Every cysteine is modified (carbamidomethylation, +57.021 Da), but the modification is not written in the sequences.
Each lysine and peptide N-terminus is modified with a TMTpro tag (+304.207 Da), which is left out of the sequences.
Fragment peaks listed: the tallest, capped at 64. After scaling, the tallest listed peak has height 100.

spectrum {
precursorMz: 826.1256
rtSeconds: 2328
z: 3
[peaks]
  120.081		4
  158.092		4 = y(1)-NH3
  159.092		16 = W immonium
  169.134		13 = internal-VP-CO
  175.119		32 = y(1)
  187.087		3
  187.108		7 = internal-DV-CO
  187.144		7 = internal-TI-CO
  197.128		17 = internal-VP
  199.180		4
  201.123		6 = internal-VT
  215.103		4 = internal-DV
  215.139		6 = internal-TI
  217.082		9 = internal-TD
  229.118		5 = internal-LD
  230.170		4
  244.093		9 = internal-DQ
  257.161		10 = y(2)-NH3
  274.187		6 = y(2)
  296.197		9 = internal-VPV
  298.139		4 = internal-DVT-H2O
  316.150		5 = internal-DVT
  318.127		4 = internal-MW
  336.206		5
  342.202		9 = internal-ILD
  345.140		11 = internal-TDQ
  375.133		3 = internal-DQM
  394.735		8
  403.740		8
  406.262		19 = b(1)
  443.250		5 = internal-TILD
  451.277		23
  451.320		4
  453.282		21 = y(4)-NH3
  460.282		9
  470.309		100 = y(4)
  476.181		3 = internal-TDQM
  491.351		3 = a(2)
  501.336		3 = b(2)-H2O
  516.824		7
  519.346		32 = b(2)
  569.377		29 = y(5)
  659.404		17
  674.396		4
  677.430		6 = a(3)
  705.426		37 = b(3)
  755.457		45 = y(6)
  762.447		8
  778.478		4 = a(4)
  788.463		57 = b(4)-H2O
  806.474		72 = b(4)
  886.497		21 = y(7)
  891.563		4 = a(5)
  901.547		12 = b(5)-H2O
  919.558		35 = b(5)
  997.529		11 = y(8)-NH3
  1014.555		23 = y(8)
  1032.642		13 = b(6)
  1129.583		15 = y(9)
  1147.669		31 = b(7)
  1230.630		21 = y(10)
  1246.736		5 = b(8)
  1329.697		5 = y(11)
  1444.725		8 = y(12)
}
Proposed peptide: TLWTILDVTDQMWVPVVR (99%)
Calculated monoisotopic mass: 2475.3520 Da
Error: +1.2 ppm
Bonds covered: 16 of 17
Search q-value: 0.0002

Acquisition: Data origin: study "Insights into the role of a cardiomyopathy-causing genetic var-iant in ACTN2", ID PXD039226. Sample species: Mus musculus. Sample details: strain: C57BL/6J; material: embryonic heart ventricle; time: embryonic day 15.5; multiplexed genotypes: wild type and homozygous Actn2 p.Met228Thr (6 each). Protease: trypsin. Instrument | Q Exactive HF.